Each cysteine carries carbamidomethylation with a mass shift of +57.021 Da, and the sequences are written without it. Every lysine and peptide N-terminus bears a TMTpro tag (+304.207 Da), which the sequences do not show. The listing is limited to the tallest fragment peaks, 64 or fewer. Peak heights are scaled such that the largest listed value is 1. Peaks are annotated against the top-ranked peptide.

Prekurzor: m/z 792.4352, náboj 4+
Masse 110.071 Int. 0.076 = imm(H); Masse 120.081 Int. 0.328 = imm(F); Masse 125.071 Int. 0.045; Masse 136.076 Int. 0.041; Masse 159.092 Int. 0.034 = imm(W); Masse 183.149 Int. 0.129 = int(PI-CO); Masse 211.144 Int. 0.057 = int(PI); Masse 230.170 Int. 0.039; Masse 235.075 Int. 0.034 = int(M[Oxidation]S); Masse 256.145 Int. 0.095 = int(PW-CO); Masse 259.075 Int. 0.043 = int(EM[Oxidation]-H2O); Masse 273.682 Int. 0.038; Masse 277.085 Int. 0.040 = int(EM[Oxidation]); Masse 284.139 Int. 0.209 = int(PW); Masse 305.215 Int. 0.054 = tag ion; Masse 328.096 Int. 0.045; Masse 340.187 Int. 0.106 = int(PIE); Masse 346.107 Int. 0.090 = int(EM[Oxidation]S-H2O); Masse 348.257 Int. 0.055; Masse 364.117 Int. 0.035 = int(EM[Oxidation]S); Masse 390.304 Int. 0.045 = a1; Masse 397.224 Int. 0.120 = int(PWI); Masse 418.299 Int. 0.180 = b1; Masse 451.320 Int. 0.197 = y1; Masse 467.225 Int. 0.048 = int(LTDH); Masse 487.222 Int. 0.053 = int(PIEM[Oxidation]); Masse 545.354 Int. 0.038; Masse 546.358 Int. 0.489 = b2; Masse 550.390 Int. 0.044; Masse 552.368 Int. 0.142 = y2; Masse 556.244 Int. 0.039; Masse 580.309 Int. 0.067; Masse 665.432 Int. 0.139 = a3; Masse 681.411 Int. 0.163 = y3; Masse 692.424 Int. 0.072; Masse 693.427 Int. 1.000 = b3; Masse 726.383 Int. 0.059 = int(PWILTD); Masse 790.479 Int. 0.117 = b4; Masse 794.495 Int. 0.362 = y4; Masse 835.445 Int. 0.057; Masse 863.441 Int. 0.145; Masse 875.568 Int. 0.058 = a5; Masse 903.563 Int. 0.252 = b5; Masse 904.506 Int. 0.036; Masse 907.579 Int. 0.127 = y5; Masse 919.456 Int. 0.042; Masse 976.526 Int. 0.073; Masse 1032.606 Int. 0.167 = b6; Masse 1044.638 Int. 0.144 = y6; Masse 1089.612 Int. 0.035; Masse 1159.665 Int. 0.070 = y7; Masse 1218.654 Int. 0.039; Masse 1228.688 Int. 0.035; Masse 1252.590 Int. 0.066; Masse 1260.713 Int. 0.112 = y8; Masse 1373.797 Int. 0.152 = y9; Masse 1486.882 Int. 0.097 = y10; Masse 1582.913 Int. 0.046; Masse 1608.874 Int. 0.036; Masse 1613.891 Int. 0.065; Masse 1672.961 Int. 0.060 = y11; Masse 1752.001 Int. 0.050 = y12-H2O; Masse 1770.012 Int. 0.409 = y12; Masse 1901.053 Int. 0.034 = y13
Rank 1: IQFPIEM[Oxidation]SMPWILTDHILETK
How sure: 80%
Alternatives: IQFPIEMSM[Oxidation]PWILTDHILETK (confidence 20%)

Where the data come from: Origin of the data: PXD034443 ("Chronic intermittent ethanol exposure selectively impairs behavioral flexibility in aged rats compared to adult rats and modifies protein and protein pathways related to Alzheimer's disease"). The specimen is from Rattus norvegicus. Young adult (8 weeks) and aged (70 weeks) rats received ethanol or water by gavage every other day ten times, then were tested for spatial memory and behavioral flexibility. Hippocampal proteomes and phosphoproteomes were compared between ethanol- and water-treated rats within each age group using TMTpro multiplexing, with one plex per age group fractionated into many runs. Conditions of this sample: material: hippocampus; time: young adult (8 weeks old at start); tmt mix: ethanol gavage and water gavage rats; fraction: 13. The sample was digested using trypsin. Acquired on Q Exactive HF.